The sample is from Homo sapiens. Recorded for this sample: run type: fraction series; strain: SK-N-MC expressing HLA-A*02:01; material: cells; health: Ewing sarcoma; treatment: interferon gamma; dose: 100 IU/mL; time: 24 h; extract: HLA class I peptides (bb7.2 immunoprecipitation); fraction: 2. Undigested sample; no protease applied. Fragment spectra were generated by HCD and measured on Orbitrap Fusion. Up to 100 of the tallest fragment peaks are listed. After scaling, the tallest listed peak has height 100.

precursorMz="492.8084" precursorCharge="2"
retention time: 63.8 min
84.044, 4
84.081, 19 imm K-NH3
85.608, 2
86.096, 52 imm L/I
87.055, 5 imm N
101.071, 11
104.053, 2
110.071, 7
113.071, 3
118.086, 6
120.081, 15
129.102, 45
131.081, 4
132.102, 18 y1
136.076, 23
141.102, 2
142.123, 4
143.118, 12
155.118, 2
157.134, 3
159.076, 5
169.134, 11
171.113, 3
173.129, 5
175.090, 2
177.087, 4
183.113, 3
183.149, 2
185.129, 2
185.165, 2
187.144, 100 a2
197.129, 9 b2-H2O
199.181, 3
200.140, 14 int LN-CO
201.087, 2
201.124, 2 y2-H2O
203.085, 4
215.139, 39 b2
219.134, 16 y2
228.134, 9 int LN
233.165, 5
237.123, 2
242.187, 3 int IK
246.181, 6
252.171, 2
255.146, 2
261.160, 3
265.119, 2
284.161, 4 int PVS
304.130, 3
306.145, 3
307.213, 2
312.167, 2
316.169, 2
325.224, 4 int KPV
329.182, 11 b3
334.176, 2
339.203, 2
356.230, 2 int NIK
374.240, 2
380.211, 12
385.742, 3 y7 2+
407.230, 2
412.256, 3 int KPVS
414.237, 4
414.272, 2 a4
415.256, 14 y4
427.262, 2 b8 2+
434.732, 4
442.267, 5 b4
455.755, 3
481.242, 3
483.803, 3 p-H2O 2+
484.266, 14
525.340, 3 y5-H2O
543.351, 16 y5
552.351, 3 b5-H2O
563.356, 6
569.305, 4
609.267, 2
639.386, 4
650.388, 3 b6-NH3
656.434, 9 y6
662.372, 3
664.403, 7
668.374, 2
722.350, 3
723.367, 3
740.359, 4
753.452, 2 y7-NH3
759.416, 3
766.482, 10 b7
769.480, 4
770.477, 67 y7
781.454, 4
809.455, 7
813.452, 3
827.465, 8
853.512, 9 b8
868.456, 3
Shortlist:
#1 TLNIKPVSL [secure]
Mods: none; Chemical formula: C45H81N11O13; Calculated monoisotopic mass: 983.6015 Da; Mass error: +0.7 ppm; Bond coverage: 6 of 8; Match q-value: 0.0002